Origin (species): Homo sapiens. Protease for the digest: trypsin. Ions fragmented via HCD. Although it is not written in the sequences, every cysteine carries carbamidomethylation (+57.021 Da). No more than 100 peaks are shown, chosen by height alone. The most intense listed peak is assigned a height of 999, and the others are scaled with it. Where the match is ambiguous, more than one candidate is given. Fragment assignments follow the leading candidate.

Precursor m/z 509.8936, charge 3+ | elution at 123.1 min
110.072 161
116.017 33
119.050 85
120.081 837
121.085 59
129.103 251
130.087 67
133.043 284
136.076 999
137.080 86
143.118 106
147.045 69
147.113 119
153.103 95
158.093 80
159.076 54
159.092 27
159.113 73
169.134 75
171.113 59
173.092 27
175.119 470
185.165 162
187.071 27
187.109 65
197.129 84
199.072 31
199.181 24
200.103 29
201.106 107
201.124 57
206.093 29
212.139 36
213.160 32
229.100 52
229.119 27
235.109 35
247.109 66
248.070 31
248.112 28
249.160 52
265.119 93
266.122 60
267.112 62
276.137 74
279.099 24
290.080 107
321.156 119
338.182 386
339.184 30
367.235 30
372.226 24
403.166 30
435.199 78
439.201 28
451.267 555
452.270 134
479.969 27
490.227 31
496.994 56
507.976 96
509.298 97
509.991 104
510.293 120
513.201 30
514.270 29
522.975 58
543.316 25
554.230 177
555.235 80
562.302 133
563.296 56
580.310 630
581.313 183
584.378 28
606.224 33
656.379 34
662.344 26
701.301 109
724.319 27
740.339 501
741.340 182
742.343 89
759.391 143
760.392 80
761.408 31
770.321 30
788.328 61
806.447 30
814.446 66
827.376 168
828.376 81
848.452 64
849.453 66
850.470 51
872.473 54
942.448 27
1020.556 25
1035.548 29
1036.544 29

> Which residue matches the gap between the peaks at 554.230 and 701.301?
Peak-to-peak difference 147.071; matches phenylalanine (F), residue mass 147.068.

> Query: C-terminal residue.
Arginine, i.e. R.

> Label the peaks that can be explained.
y1 +R 175.119 | y2 +Y 338.182 | y3 +L 451.267 | y4 +E 580.310 | y5 +C 740.339 | y6 +S 827.376 | b2 +M[+15.9949]K 276.137 | b3 +Y 439.201 | b4 +D 554.230 | b5 +F 701.301 | b6 +S 788.328 | y1-NH3 158.093 | y2-NH3 321.156 | y4-H2O 562.302 | b2-CH4SO 212.139 | b4-CH4SO 490.227 | b6-H2O 770.321 | int(FS) 235.109 | int(SC) 248.070 | int(YD) 279.099 | int(CE) 290.080 | int(CEL) 403.166 | int(YDFS) 513.201 | imm(F) 120.081 | imm(C(cam)) 133.043 | imm(Y) 136.076 | imm(F) M+1 121.085 | imm(Y) M+1 137.080 | y2 M+1 339.184 | y3 M+1 452.270 | b4 M+1 555.235 | y4 M+1 581.313 | y5 M+1 741.340 | y5 M+2 742.343 | y6 M+1 828.376

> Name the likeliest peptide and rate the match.
- M[+15.9949]KYDFSCELYR (high)

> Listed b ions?
b2, b3, b4, b5 and b6.

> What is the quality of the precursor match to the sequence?
That is an error of +3.7 ppm, since the calculated m/z is 509.8917.